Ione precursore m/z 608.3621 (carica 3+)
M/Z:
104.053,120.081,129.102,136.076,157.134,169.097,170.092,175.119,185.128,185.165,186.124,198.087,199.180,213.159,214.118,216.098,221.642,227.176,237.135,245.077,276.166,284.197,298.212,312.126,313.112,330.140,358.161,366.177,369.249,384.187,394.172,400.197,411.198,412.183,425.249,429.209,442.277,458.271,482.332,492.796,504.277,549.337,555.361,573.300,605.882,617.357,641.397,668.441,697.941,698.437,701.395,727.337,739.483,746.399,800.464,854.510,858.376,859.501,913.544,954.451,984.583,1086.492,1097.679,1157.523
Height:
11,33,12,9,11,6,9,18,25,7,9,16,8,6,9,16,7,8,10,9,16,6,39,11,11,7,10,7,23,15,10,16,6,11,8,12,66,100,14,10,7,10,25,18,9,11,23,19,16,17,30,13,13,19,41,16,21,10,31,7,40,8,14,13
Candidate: GGTNVIALLAIVKDPVSR, almost certain
Monoisotopic mass: 1822.0676 Da | Intensity explained: 57% | Backbone bonds with an ion: 13 of 17 | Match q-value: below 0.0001 | Neutral mass: 1822.064 Da
Ions assigned:
mz,ion
175.119,y1
458.271,y4
573.300,y5
701.395,y6
800.464,y7
913.544,y8
984.583,y9
492.796,y9(2+)
549.337,y10(2+)
605.882,y11(2+)
641.397,y12(2+)
697.941,y13(2+)
216.098,b3
330.140,b4
429.209,b5
198.087,b3-H2O
312.126,b4-H2O
313.112,b4-NH3
411.198,b5-H2O
412.183,b5-NH3
157.134,int. IA-CO
185.128,int. IA
185.165,int. VI-CO
186.124,int. NV-CO
199.180,int. LL-CO
213.159,int. VI
214.118,int. NV
227.176,int. LL
284.197,int. VIA
298.212,int. IAL
369.249,int. ALLA
698.437,y13(2+) isotope

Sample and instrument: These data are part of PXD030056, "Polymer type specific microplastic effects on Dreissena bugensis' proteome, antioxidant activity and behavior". Organism(s): Dreissena rostriformis bugensis. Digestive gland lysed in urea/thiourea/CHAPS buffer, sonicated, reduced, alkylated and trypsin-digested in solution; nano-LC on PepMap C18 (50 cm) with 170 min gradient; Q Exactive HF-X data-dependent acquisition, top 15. Digestion: trypsin. The instrument in this experiment was Q Exactive HF-X.